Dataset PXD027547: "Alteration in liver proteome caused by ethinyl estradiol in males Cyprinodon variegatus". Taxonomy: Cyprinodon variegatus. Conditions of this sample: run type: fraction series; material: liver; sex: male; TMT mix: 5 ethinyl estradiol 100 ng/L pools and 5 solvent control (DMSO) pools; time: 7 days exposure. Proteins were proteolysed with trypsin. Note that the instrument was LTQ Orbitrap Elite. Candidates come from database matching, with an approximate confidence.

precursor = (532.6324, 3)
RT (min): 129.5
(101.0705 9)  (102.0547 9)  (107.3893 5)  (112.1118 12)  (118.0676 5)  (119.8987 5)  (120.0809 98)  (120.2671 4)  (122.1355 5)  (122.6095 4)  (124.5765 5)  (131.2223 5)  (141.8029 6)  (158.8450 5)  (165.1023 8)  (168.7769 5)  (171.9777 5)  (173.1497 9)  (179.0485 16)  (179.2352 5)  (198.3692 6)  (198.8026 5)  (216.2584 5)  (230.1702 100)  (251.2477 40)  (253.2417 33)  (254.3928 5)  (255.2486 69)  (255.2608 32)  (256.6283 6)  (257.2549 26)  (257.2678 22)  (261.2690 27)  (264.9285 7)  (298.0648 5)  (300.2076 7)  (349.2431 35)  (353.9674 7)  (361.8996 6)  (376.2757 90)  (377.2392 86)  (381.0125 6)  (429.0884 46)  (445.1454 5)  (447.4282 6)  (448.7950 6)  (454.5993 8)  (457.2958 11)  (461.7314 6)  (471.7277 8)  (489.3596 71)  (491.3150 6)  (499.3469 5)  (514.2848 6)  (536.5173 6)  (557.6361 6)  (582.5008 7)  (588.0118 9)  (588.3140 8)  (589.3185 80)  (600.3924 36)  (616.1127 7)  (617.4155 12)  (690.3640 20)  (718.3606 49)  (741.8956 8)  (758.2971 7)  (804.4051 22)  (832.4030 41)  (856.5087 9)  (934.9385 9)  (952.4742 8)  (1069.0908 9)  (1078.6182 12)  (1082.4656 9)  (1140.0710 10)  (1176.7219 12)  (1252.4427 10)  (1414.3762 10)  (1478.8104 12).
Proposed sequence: [TMT6plex]-FPDENFQLK[TMT6plex] (prob. 99%)
Chemical formula: C69[13C]8H116N14[15N]2O20
Monoisotopic mass: 1594.8761 Da
Error: -0.4 ppm
Backbone bonds with an ion: 7 of 8
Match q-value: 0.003
Neutral mass: 1594.875 Da
Residues the ladder does not order: P2-D3
Peaks accounted for: {"101.0705": "imm. Q", "102.0547": "imm. E", "120.0809": "imm. F", "230.1702": "cleaved tag", "349.2431": "a1", "376.2757": "y1", "377.2392": "b1", "489.3596": "y2", "589.3185": "b3", "600.3924": "y3-NH3", "617.4155": "y3", "690.3640": "a4", "718.3606": "b4", "804.4051": "a5", "832.4030": "b5"}